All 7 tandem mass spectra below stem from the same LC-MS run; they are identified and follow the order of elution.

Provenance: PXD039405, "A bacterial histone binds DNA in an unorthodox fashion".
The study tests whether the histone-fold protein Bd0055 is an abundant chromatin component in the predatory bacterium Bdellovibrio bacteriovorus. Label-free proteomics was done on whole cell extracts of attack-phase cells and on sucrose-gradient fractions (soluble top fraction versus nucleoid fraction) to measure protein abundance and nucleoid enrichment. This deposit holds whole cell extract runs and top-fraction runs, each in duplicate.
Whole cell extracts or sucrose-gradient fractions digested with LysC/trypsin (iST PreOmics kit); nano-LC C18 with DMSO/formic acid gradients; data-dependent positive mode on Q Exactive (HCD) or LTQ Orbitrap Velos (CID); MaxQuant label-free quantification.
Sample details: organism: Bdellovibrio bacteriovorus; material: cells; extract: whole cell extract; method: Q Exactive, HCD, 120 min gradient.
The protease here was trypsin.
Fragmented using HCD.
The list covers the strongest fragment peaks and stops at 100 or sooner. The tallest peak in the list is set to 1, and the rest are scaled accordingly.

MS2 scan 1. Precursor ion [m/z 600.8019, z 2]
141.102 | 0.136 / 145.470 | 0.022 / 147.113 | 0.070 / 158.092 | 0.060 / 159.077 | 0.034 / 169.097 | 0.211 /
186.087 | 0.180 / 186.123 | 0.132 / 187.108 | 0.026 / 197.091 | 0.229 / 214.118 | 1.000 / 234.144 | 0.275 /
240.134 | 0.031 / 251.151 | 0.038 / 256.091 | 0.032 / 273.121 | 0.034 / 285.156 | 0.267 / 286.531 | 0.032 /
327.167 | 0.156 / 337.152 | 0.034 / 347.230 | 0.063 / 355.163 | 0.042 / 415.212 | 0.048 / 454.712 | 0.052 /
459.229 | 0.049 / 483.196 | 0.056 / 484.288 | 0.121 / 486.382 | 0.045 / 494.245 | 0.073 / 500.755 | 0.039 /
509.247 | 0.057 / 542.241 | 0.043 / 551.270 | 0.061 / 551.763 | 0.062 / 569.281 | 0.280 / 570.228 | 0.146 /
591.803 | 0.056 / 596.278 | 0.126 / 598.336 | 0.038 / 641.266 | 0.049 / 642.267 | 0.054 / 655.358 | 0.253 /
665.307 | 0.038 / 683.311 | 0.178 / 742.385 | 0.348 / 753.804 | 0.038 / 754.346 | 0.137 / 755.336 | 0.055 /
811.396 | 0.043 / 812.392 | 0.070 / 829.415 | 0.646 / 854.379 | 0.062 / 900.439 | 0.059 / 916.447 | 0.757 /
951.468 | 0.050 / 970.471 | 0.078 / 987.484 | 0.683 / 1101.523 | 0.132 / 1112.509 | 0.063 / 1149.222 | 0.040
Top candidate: VNASSSGNHISK [99%]
Precursor error: -0.2 ppm
Matched intensity: 70%
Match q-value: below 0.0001
Residues the ladder does not order: none
Explained peaks: 214.118 b2 | 916.447 y9 | 987.484 y10 | 829.415 y8 | 742.385 y7 | 234.144 y2 | 285.156 b3 | 655.358 y6 | 197.091 b2-NH3 | 186.087 internal NA | 186.123 a2 | 1101.523 y11 | 484.288 y4 | 494.245 y10 2+ | 812.392 y8-NH3 | 147.113 y1 | 347.230 y3 | 854.379 b9 | 551.270 y11 2+ | 158.092 internal NA-CO | 591.803 prec-H2O 2+ | 415.212 y8 2+ | 811.396 y8-H2O | 355.163 b4-NH3 | 598.336 y5 | 251.151 internal HI | 273.121 internal NAS | 159.077 internal AS

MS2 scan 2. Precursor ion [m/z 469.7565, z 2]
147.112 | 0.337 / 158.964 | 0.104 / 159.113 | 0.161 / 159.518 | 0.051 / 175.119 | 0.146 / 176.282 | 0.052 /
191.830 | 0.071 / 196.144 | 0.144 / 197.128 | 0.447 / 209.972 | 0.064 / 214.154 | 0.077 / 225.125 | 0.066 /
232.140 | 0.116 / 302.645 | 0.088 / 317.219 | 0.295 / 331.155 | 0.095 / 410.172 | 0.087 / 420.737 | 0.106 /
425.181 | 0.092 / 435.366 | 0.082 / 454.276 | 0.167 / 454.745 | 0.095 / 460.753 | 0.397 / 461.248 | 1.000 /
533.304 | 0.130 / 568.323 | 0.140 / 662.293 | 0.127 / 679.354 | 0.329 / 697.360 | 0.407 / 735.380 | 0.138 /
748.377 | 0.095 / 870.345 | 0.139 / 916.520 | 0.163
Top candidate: QLENHGLK [98%]
Precursor error: +0.3 ppm
Matched intensity: 59%
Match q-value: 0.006
Residues the ladder does not order: Q1-L2, G6-L7
Explained peaks: 461.248 prec-NH3 2+ | 697.360 y6 | 460.753 prec-H2O 2+ | 147.112 y1 | 679.354 y6-H2O | 317.219 y3 | 454.276 y4 | 568.323 y5 | 662.293 b6-NH3 | 331.155 b6-H2O 2+ | 302.645 b5-H2O 2+ | 214.154 a2 | 225.125 b2-NH3

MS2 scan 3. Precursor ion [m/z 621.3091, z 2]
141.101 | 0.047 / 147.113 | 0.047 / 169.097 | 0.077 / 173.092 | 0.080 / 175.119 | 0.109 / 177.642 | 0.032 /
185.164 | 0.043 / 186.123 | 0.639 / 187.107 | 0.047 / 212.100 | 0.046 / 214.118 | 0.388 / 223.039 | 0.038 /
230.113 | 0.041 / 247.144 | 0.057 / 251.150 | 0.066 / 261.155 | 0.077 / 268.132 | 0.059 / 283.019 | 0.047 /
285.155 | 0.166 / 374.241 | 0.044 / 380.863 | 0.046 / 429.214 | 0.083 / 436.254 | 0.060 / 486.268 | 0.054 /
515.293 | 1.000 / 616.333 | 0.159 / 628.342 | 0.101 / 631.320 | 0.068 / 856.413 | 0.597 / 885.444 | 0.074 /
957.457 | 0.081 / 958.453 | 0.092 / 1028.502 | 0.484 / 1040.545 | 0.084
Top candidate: NVATPEDPATAR [90%]
Precursor error: -0.9 ppm
Matched intensity: 74%
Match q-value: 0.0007
Residues the ladder does not order: N1-V2, P5-D7, P8-A11
Explained peaks: 515.293 y5 | 186.123 a2 | 856.413 y8 | 1028.502 y10 | 214.118 b2 | 285.155 b3 | 175.119 y1 | 958.453 y9 13C | 957.457 y9 | 173.092 internal AT | 169.097 internal PA | 268.132 b3-NH3 | 141.101 internal PA-CO

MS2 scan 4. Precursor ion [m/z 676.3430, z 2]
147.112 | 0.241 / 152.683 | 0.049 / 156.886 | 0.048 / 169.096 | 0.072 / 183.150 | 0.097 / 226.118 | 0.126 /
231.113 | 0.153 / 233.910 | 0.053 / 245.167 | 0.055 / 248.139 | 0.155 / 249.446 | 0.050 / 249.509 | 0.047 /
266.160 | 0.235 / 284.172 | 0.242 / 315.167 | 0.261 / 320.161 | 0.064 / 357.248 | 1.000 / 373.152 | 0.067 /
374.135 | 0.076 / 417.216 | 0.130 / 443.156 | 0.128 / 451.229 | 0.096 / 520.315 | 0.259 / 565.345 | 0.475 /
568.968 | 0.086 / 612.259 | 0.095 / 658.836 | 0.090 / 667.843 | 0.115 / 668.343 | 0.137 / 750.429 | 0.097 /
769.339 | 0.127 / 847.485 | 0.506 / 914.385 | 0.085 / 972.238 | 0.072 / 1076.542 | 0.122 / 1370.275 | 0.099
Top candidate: QFDNPANPAIHK [99%]
Precursor error: +2.5 ppm
Matched intensity: 42%
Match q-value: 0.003
Residues the ladder does not order: Q1-F2, D3-N4, A6-N7, P8-I10
Explained peaks: 847.485 y8 | 565.345 y5 | 284.172 y2 | 147.112 y1 | 266.160 y2-H2O | 248.139 a2 | 769.339 b7-H2O | 1076.542 y10 | 750.429 y7 | 451.229 internal PANPA | 374.135 b3-NH3 | 373.152 b3-H2O

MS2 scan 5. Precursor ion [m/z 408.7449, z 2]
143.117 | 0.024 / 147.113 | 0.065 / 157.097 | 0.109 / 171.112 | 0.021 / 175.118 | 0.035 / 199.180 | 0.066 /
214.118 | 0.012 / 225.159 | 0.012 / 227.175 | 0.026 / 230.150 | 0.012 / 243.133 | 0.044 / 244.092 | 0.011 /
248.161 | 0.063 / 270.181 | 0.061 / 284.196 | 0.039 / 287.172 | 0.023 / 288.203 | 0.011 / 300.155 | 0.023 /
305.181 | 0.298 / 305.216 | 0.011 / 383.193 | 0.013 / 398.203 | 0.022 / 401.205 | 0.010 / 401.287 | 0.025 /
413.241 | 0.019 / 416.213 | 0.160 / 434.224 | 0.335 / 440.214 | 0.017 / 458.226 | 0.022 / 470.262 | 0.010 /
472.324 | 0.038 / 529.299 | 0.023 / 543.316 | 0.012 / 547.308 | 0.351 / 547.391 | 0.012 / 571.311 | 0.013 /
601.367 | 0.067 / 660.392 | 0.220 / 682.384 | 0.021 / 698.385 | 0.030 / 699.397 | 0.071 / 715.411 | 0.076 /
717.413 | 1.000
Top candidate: VGLIEGTK [99%]
Precursor error: -0.0 ppm
Matched intensity: 87%
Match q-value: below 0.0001
Residues the ladder does not order: none
Explained peaks: 717.413 y7 | 547.308 y5 | 434.224 y4 | 305.181 y3 | 660.392 y6 | 416.213 y4-H2O | 157.097 b2 | 699.397 y7-H2O | 199.180 internal LI-CO | 147.113 y1 | 248.161 y2 | 270.181 b3 | 243.133 internal IE | 284.196 internal GLI | 227.175 internal LI | 143.117 internal GL-CO | 300.155 internal IEG | 287.172 y3-H2O | 529.299 y5-H2O | 171.112 internal GL | 413.241 internal GLIE | 230.150 y2-H2O | 401.205 internal IEGT

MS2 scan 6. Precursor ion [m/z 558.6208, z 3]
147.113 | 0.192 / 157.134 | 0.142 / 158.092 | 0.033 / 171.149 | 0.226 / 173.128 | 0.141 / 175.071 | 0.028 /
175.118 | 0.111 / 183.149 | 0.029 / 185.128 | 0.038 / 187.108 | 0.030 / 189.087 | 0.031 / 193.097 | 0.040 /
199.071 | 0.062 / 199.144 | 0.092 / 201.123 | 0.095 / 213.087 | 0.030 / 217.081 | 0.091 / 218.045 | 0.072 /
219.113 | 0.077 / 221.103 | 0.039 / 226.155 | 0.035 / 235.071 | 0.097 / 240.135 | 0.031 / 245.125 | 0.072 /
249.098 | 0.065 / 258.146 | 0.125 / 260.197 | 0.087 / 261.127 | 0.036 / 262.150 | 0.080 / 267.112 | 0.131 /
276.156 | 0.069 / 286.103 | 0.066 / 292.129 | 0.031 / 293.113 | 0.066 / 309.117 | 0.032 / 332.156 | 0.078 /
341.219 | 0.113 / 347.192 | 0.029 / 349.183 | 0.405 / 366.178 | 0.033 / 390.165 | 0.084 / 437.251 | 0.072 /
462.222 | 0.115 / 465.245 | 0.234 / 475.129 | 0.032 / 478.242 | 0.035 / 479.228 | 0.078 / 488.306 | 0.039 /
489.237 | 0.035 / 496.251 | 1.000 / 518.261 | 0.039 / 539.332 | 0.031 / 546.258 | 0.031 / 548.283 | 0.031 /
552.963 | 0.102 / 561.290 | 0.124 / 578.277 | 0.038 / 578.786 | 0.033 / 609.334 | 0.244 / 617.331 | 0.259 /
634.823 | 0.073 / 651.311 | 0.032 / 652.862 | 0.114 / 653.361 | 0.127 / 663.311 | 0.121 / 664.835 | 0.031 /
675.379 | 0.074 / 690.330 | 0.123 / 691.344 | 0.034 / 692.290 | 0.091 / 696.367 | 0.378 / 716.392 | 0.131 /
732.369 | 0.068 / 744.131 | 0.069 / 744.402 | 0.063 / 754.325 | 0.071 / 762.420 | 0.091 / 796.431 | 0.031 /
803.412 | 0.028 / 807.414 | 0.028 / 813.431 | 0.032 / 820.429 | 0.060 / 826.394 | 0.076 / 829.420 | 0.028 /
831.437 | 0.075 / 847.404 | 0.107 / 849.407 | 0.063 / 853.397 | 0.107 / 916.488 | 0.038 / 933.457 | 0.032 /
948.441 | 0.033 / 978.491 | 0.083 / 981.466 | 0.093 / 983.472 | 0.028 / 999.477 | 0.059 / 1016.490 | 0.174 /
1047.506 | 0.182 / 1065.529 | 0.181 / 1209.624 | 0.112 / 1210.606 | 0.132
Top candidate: VVEHPLSSESLFSSR [99%]
Precursor error: -0.9 ppm
Matched intensity: 50%
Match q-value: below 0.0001
Residues the ladder does not order: E3-H4, P5-L6, S8-E9
Explained peaks: 496.251 y4 | 349.183 y3 | 696.367 y6 | 609.334 y5 | 465.245 b4 | 171.149 a2 | 1047.506 b10-H2O | 1065.529 b10 | 173.128 internal LS-CO | 1209.624 y11 | 175.118 y1 | 201.123 internal LS | 981.466 y9-H2O | 199.144 b2 | 217.081 internal SE | 762.420 b7 | 978.491 b9 | 262.150 y2 | 332.156 y3-NH3 | 479.228 y4-NH3 | 831.437 b8-H2O | 675.379 b6 | 437.251 a4 | 245.125 y2-NH3 | 744.402 b7-H2O | 199.071 internal SE-H2O | 999.477 y9 | 478.242 y4-H2O | 158.092 y1-NH3 | 366.178 internal VEH | 664.835 y12-H2O 2+ | 189.087 internal SE-CO | 175.071 internal SS

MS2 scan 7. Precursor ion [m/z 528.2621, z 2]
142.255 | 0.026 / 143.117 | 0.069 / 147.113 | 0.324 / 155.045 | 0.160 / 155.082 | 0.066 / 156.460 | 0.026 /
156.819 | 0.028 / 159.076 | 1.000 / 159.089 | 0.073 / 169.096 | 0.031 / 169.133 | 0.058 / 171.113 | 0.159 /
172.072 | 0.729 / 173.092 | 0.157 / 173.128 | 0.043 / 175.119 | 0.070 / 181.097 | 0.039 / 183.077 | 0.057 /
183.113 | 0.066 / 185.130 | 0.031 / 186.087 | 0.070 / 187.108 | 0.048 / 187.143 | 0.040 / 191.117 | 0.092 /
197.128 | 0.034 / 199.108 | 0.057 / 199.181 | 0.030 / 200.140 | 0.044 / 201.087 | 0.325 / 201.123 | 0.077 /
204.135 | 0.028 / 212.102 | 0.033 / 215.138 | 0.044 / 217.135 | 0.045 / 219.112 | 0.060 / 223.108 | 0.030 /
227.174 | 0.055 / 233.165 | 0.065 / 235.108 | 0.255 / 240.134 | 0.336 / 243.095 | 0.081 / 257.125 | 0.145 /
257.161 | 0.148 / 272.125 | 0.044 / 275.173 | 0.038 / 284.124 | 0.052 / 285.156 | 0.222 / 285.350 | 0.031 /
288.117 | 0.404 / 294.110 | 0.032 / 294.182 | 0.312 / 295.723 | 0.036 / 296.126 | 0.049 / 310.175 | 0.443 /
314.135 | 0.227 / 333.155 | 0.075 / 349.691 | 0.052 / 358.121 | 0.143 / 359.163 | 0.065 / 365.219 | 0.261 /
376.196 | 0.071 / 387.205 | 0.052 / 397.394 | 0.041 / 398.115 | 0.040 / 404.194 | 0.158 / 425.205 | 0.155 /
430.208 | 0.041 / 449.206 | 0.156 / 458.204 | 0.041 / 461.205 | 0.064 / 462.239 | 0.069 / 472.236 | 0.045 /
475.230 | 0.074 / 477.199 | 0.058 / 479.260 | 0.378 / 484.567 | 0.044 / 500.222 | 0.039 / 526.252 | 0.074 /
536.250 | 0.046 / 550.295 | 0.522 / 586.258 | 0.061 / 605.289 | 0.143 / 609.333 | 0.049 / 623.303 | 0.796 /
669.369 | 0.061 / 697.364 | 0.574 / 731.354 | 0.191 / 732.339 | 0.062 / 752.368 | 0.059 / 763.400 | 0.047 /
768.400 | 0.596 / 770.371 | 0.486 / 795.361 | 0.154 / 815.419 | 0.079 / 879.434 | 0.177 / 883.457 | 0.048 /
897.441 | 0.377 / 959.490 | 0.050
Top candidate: SAEAFANAFK [99%]
Precursor error: +1.2 ppm
Matched intensity: 40%
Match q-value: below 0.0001
Residues the ladder does not order: S1-A2
Explained peaks: 159.076 b2 | 768.400 y7 | 697.364 y6 | 550.295 y5 | 288.117 b3 | 479.260 y4 | 897.441 y8 | 147.113 y1 | 294.182 y2 | 365.219 y3 | 879.434 y8-H2O | 404.194 internal AFAN | 257.125 internal ANA | 333.155 internal FAN | 376.196 y7-NH3 2+ | 462.239 y4-NH3 | 359.163 b4 | 272.125 internal AEA